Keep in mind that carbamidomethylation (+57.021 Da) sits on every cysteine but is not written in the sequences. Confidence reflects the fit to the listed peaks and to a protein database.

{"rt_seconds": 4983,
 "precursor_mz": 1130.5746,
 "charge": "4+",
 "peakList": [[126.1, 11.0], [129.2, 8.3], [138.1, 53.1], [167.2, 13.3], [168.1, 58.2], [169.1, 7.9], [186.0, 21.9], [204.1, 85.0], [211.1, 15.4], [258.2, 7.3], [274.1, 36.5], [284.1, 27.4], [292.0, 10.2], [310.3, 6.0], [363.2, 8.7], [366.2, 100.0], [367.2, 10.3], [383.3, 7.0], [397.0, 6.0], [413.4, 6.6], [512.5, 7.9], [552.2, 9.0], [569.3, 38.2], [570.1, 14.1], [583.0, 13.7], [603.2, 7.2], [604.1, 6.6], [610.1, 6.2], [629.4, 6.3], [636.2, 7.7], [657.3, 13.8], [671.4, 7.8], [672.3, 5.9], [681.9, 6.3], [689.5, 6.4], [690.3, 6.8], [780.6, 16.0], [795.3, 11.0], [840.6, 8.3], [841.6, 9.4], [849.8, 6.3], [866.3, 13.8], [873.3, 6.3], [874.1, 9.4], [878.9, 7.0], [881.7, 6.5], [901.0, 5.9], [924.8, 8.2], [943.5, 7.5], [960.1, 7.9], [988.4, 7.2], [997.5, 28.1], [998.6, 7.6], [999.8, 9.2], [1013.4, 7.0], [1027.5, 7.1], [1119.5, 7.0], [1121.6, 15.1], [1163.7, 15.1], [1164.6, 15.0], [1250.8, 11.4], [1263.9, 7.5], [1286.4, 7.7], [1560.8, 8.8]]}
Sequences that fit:
1. LQQQAYSVFVVKGDLPDCEADQLLQIISVEEMDTPKLNGK (possible)
Annotated peaks: y2 = 204.1 | b5-NH3 = 552.2 | b5 = 569.3 | b5 iso1 = 570.1 | b10 2+ = 583.0 | y30 3+ = 1119.5 | y14 = 1560.8

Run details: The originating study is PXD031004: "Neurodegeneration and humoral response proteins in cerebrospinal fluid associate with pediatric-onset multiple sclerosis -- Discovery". Source species: Homo sapiens. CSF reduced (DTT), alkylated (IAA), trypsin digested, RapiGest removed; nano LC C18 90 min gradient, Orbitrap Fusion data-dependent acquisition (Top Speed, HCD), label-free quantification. Peptides were generated by digestion with trypsin. Acquired on Orbitrap Fusion. Low-resolution MS/MS; allow 0.5 m/z on fragment masses.